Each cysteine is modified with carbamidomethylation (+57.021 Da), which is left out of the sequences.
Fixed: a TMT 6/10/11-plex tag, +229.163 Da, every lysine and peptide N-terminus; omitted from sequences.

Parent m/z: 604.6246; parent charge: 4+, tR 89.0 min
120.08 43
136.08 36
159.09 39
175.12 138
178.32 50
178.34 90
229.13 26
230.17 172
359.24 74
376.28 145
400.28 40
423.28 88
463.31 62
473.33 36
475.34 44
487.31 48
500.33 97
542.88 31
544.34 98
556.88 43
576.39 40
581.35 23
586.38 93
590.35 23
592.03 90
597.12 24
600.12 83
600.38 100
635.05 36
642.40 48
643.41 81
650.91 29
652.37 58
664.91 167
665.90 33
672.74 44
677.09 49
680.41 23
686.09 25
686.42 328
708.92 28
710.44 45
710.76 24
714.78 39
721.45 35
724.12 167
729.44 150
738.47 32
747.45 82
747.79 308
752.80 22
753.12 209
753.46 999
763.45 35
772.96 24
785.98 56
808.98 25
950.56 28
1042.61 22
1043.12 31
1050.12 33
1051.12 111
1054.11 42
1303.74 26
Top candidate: GILEKISEIEKEIAR
Estimated confidence: 0.99
Other contenders: -
Formula: C100[13C]12H194N23[15N]3O31
Monoisotopic mass: 2414.4717 Da
Precursor mass error: -1.0 ppm
Intensity explained: 47%
Cleavages seen: 13 of 14
Source protein: Developmentally-regulated GTP-binding protein 2 (DRG2, P55039)
Fragment ions:
ion	m/z
b_12+++	686.42
b_14+++	747.79
intact tag	230.17
b_8++	664.91
b_13+++	724.12
y_1	175.12
p-H2O++++ iso1	600.38
y_7++	544.34
b_5++	500.33
y_11+++	592.03
y_5++	423.28
p-H2O++++	600.12
b_11+++	643.41
y_3	359.24
y_9++	652.37
b_10++	785.98
int(EK)	487.31
b_4	642.40
y_14+++	710.44
y_13+++	672.74
b_6++	556.88
b_2	400.28
y_12+++	635.05
b_9++	721.45
y_10++	708.92
y_2-NH3	229.13
y_9	1303.74

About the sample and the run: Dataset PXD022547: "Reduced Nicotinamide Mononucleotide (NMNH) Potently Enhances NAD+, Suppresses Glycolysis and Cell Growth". The sample is from Homo sapiens. Sample conditions: material: cultured cells. The proteins underwent trypsin digestion. Data were collected with HCD fragmentation on Orbitrap Fusion Lumos.